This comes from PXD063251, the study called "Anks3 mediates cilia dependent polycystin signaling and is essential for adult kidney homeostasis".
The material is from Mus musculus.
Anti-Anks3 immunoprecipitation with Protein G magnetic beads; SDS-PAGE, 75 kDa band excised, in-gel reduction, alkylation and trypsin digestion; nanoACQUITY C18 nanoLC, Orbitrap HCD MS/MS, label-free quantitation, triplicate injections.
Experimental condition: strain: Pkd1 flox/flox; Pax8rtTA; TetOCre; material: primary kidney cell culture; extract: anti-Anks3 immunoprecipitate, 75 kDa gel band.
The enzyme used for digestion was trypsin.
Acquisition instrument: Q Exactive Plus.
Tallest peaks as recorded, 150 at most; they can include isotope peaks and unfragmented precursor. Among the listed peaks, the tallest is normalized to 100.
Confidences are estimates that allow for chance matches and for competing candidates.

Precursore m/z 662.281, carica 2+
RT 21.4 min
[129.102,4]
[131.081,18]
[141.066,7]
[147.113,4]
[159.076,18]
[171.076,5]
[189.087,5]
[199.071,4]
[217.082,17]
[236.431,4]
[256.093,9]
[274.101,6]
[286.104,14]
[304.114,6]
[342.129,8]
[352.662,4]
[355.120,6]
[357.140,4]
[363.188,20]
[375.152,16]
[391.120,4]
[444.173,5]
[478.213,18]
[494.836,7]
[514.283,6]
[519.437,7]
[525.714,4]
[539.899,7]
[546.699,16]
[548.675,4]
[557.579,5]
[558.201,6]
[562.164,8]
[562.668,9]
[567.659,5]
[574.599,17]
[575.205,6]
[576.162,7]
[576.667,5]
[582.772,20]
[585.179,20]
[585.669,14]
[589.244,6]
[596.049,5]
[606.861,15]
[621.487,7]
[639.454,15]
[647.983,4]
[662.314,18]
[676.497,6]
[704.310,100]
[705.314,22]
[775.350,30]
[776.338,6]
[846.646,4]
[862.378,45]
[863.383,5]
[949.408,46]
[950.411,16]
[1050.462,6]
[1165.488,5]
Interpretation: ASDTSSAPEDSEK (prob. 0.99)
Mods: none; Monoisotopic mass: 1322.5474 Da; Matched intensity: 65%; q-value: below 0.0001; Protein: Sodium-dependent phosphate transporter 2 (Slc20a2, Q80UP8); Neutral mass: 1322.547 Da; Stretches of unproven order: A1-S2, P8-E9, S11-E12
Fragment matches:
704.310	y6
949.408	y9
862.378	y8
775.350	y7
705.314	y6 M+1
363.188	y3
131.081	a2
478.213	y4
159.076	b2
217.082	internal-DT
375.152	b4
950.411	y9 M+1
286.104	internal-SDT-H2O
256.093	b3-H2O
342.129	internal-PED
141.066	b2-H2O
589.244	y5-H2O
274.101	b3
558.201	internal-PEDSE
304.114	internal-SDT
1050.462	y10
863.383	y8 M+1
171.076	internal-TS-H2O
189.087	internal-TS
1165.488	y11
444.173	b5-H2O
352.662	y6^2+
199.071	internal-DT-H2O
129.102	y1-H2O
147.113	y1
357.140	b4-H2O